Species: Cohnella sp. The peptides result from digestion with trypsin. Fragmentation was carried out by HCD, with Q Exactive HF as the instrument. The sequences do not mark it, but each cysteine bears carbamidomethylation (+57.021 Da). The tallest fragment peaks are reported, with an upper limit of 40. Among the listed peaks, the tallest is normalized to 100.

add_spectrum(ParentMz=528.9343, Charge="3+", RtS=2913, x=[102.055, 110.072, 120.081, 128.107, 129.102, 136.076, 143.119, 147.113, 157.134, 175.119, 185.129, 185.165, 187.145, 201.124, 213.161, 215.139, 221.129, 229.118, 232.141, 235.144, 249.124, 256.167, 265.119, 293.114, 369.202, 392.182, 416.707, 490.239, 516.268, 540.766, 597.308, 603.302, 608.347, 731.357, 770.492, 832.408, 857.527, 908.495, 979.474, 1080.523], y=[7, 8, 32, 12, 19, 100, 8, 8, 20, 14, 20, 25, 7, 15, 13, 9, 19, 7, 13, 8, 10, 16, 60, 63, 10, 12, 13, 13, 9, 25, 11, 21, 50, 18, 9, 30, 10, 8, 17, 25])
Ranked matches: {"YEVITFTQSFHGR": 0.99}
PTMs: none | Chemical formula: C73H105N19O21 | Precursor mass error: +4.9 ppm | Share of listed intensity explained: 76% | Backbone bonds with an ion: 11 of 12 | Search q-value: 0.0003 | Source protein: Acetylornithine aminotransferase (argD, A0ABT6TVM3) | Precursor neutral mass: 1583.781 Da
Assignments: {"102.055": "imm E", "110.072": "imm H", "120.081": "imm F", "136.076": "imm Y", "175.119": "y1", "185.165": "internal-VI-CO", "187.145": "internal-IT-CO", "201.124": "internal-EV-CO", "213.161": "internal-VI", "215.139": "internal-IT", "221.129": "internal-TF-CO", "229.118": "internal-EV", "232.141": "y2", "249.124": "internal-TF", "265.119": "a2", "293.114": "b2", "369.202": "y3", "392.182": "b3", "416.707": "y7++", "490.239": "y8++", "516.268": "y4", "540.766": "y9++", "597.308": "y10++", "603.302": "y5", "731.357": "y6", "832.408": "y7", "979.474": "y8", "1080.523": "y9"}